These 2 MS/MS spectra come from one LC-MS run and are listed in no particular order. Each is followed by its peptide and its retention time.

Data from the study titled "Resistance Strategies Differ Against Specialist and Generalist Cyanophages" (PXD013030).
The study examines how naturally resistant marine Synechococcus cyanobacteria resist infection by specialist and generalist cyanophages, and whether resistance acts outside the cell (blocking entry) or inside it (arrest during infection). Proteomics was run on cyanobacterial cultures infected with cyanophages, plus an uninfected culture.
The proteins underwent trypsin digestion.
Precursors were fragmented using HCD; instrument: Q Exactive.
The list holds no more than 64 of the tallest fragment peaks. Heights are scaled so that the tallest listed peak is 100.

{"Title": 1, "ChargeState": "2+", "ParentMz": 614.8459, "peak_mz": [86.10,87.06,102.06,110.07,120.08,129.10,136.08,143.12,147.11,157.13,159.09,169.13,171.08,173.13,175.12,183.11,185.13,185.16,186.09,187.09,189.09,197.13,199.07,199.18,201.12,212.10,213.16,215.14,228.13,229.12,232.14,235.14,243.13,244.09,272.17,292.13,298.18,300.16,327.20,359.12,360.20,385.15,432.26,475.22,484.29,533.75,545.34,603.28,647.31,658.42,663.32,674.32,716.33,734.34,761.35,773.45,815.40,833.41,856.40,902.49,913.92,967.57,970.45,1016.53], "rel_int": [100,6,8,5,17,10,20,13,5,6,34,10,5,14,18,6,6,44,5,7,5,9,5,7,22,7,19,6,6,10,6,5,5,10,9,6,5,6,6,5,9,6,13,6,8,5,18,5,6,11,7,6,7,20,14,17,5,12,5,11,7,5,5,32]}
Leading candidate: VLNEDILSLGR
Estimated confidence: high
Annotated peaks: {"86.10": "immonium L/I", "87.06": "immonium N", "102.06": "immonium E", "173.13": "internal LS-CO", "175.12": "y1", "183.11": "internal LS-H2O", "185.16": "a2", "201.12": "internal LS", "213.16": "b2", "228.13": "internal LN", "229.12": "internal DI", "232.14": "y2", "244.09": "internal NE", "327.20": "b3", "359.12": "internal NED", "432.26": "y4", "545.34": "y5", "658.42": "y6", "773.45": "y7", "902.49": "y8", "1016.53": "y9"}
Elution time: 174.5 minutes

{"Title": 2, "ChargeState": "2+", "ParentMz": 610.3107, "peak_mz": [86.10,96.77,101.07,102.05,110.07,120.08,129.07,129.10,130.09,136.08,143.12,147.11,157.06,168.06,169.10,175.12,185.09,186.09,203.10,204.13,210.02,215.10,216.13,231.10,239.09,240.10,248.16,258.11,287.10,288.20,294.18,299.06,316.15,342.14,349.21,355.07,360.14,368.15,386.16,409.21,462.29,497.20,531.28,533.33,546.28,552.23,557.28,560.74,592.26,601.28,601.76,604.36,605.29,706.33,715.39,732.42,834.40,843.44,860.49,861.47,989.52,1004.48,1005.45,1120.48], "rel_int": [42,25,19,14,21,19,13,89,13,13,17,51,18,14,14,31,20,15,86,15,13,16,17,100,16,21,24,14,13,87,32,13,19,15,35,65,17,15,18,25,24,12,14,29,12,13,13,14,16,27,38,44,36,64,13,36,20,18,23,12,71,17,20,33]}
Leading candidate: TEEQQAALTTK
Estimated confidence: high
Annotated peaks: {"86.10": "immonium L/I", "101.07": "immonium Q", "102.05": "immonium E", "129.10": "y1-H2O", "130.09": "y1-NH3", "147.11": "y1", "203.10": "a2", "231.10": "b2", "248.16": "y2", "349.21": "y3", "360.14": "b3", "368.15": "internal EQQ-H2O", "386.16": "internal EQQ", "462.29": "y4", "533.33": "y5", "604.36": "y6", "715.39": "y7-NH3", "732.42": "y7", "989.52": "y9"}
Elution time: 66.7 minutes